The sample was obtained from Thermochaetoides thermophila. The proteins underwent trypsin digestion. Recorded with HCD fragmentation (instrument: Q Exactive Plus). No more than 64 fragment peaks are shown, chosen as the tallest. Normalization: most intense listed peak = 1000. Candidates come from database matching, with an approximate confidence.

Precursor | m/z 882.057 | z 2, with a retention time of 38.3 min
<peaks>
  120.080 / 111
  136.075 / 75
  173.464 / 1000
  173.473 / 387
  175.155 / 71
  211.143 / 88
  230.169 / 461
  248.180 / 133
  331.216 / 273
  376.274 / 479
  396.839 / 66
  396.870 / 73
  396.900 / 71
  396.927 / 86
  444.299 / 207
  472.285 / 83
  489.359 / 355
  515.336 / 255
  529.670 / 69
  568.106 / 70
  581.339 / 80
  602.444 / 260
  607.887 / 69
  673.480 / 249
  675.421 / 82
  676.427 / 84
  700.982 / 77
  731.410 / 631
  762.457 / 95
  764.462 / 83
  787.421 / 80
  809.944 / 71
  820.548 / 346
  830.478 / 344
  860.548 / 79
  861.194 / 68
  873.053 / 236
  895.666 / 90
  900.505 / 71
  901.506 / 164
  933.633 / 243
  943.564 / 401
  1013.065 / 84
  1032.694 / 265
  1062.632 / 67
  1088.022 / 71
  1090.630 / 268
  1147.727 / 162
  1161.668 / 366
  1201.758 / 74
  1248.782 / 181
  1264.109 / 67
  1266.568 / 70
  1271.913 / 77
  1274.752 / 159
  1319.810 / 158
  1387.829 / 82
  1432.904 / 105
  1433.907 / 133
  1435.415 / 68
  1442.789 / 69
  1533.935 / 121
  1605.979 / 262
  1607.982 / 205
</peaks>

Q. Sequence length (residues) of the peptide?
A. 12 residues in total.

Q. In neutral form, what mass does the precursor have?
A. By the relation M = (m/z − 1.00728) × 2, M is 1762.099 Da.

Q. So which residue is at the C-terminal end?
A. It is lysine (K).

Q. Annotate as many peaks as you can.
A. 376.27 y1 +K(tmt), 489.36 y2 +L, 602.44 y3 +L, 673.48 y4 +A, 820.55 y5 +F, 933.63 y6 +L, 1032.69 y7 +V, 1147.73 y8 +D, 1248.78 y9 +T, 1319.81 y10 +A, 1432.90 y11 +I, 331.22 b1 +(tmt)-T, 444.30 b2 +I, 515.34 b3 +A, 731.41 b5 +TD, 830.48 b6 +V, 943.56 b7 +L, 1090.63 b8 +F, 1161.67 b9 +A, 1274.75 b10 +L, 1387.83 b11 +L, 1062.63 a8, 873.05 p-H2O(2+), 120.08 immonium F, 230.17 cleaved tag, 1433.91 y11 13C

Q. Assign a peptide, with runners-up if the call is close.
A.
* (tmt)-TIATDVLFALLK(tmt), probability 99%

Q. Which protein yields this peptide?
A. RNA helicase (CTHT_0035640, G0S700, Chaetomium thermophilum), residues 683 to 694.

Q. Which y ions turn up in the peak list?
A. y1, y2, y3, y4, y5, y6, y7, y8, y9, y10 and y11.